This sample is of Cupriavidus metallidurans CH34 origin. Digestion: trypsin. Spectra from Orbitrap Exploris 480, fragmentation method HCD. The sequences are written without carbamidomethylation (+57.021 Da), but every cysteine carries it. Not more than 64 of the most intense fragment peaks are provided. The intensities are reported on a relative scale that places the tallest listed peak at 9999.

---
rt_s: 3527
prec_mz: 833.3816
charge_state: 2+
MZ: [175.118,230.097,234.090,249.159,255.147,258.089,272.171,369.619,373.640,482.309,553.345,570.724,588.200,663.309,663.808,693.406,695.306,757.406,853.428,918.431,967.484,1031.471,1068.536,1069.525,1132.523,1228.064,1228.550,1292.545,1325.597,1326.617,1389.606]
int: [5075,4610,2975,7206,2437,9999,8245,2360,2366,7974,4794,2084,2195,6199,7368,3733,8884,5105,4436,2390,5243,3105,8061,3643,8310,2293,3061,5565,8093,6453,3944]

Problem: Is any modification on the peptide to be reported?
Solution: Yes. On the peptide: oxidation on M9.

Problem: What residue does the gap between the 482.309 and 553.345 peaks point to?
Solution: With a residue mass of 71.037, alanine (A) matches the gap of 71.036.

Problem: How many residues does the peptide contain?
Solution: Residues: 14.

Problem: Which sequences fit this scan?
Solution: LYPCTNCGM(+15.99)APLPR, 99%

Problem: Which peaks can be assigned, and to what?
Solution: y1 = 175.118, internal PC-CO = 230.097, a2 = 249.159, y2-NH3 = 255.147, internal PC = 258.089, y2 = 272.171, y4 = 482.309, y5 = 553.345, y12-CH4SO 2+ = 663.309, y12-CH4SO 2+ M+1 = 663.808, y7-CH4SO = 693.406, y12 2+ = 695.306, y7 = 757.406, y8-CH4SO = 853.428, y9 = 1031.471, y10 = 1132.523, y11-CH4SO = 1228.550, y11 = 1292.545, y12 = 1389.606

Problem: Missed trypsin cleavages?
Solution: No missed cleavages.

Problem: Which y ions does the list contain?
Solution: y1, y2, y4, y5, y7, y9, y10, y11 and y12.